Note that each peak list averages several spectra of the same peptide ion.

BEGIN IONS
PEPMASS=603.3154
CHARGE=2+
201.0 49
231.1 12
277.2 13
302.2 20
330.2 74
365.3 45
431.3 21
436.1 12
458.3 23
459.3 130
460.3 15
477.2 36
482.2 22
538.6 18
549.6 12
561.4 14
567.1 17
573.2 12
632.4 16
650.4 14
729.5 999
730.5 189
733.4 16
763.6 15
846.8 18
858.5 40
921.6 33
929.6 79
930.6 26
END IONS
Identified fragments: y4 = 458.3, y7 = 729.5, y7(2+) = 365.3, y8 = 858.5, y9 = 929.6, b2 = 277.2, b4 = 477.2, b3-H2O = 330.2, b4-H2O = 459.3, b4-H2O iso1 = 460.3, y7 iso1 = 730.5, y9 iso1 = 930.6
Ranking:
#1 EFAEPACVIVK [confident, 99%]
Calculated mass: 1204.6162 Da
Bond coverage: 4 of 10
Taxon: Escherichia coli

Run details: Derived from Escherichia coli. Precursor fragmentation: CID. The fragment scans are low resolution (about ±0.5 m/z).